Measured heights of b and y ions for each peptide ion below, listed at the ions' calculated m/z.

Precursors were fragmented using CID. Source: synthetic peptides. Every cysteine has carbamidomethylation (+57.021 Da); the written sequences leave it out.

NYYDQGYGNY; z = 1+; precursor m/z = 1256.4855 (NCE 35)
[441.1768, 110] b3
[516.2089, 50] y4
[556.2038, 150] b4
[573.2303, 160] y5
[684.2624, 350] b5
[701.2889, 380] y6
[741.2839, 310] b6
[816.3159, 400] y7
[904.3472, 999] b7
[961.3687, 350] b8
[979.3792, 529] y8
[1075.4116, 899] b9
[1142.4425, 150] y9

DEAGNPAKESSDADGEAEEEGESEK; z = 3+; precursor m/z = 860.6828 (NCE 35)
[245.0768, 10] b2
[316.1139, 42] b3
[339.6507, 10] y6^2
[363.1874, 281] y3
[373.1354, 42] b4
[392.1852, 10] b8^2
[456.7065, 31] b9^2
[468.6933, 31] y8^2
[487.1783, 73] b5
[492.2300, 135] y4
[500.2225, 21] b10^2
[504.2118, 21] y9^2
[543.7385, 21] b11^2
[549.2515, 437] y5
[568.7331, 42] y10^2
[584.2311, 42] b6
[597.2438, 62] y11^2
[601.2520, 114] b12^2
[636.7706, 104] b13^2
[654.7573, 62] y12^2
[655.2682, 62] b7
[678.2941, 312] y6
[690.2759, 208] y13^2
[694.2841, 239] b14^2
[722.7948, 125] b15^2
[747.7894, 83] y14^2
[783.3632, 83] b8
[787.3161, 999] b16^2
[791.3054, 42] y15^2
[807.3367, 510] y7
[822.8347, 708] b17^2
[834.8214, 198] y16^2
[887.3559, 323] b18^2
[899.3427, 52] y17^2
[912.4058, 52] b9
[936.3793, 520] y8
[951.8772, 333] b19^2
[963.3901, 21] y18^2
[999.4378, 229] b10
[1007.4164, 697] y9
[1016.3985, 500] b20^2
[1044.9093, 125] b21^2
[1047.4351, 83] y20^2
[1086.4698, 83] b11
[1104.4565, 21] y21^2
[1109.4305, 759] b22^2
[1132.9673, 73] y22^2
[1136.4590, 62] y10
[1152.9465, 83] b23^2
[1168.4858, 52] y23^2
[1193.4805, 135] y11
[1201.4967, 83] b12
[1217.4679, 187] b24^2
[1272.5338, 73] b13
[1308.5073, 114] y12
[1387.5608, 52] b14
[1444.5823, 10] b15
[1573.6249, 42] b16
[1644.6620, 10] b17

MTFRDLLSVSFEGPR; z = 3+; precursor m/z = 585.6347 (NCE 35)
[175.1190, 10] y1
[233.0954, 30] b2
[272.1717, 70] y2
[303.1557, 40] y5^2
[329.1932, 529] y3
[346.6718, 70] y6^2
[382.6916, 20] b6^2
[396.2060, 90] y7^2
[439.2336, 220] b7^2
[458.2358, 430] y4
[482.7497, 130] b8^2
[496.2640, 30] y9^2
[532.2839, 210] b9^2
[536.2650, 20] b4
[575.7999, 410] b10^2
[605.3042, 539] y5
[649.3341, 50] b11^2
[651.2919, 20] b5
[692.3362, 999] y6
[713.8554, 400] b12^2
[742.3661, 110] b13^2
[761.9042, 70] y13^2
[764.3760, 70] b6
[791.4046, 130] y7
[812.4281, 60] y14^2
[877.4600, 190] b7
[878.4366, 290] y8
[964.4921, 100] b8
[1063.5604, 100] b9
[1150.5925, 30] b10

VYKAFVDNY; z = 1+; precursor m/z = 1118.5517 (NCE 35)
[391.2340, 60] b3
[411.1510, 40] y3
[462.2711, 180] b4
[510.2195, 50] y4
[609.3395, 470] b5
[657.2878, 120] y5
[708.4079, 999] b6
[728.3250, 140] y6
[823.4349, 879] b7
[856.4199, 569] y7
[937.4778, 619] b8
[1019.4833, 70] y8